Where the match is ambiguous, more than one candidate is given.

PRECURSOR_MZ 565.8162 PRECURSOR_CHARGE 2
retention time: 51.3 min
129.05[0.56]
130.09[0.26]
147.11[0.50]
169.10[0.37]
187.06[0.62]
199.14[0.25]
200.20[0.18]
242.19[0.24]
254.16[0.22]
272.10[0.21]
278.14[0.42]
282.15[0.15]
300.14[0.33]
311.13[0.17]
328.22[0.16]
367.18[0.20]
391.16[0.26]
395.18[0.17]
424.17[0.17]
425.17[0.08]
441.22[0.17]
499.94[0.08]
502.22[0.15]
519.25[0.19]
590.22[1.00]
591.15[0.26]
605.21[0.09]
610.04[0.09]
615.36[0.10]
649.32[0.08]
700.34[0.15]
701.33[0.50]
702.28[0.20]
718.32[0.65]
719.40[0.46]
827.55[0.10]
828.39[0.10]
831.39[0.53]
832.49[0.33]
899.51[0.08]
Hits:
  EGLLQAQLMK 0.99
Modified residues: none | Molecular formula: C49H87N13O15S | Calculated monoisotopic mass: 1129.6165 Da | Precursor error: +1.2 ppm | Bonds covered: 8 of 9 | Protein's organism: Xenopus laevis | Neutral mass: 1129.618 Da
Peaks accounted for:
m/z 147.11: y1
m/z 278.14: y2
m/z 391.16: y3
m/z 519.25: y4
m/z 590.22: y5
m/z 718.32: y6
m/z 831.39: y7
m/z 187.06: b2
m/z 300.14: b3
m/z 129.05: y1-H2O
m/z 502.22: y4-NH3
m/z 700.34: y6-H2O
m/z 701.33: y6-NH3
m/z 169.10: b2-H2O
m/z 282.15: b3-H2O
m/z 395.18: b4-H2O
m/z 272.10: a3
m/z 591.15: y5+i
m/z 702.28: y6-NH3+i
m/z 832.49: y7+i

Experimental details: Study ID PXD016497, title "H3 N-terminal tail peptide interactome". The sample under study is from Xenopus laevis. The sample: material: egg extract; extract: biotinylated H3.3 N-terminal tail peptide pull-down, streptavidin beads. Digested with trypsin. MS2 spectra: HCD, acquired on Orbitrap Fusion. Fragment masses are of low resolution, good to about 0.5 m/z.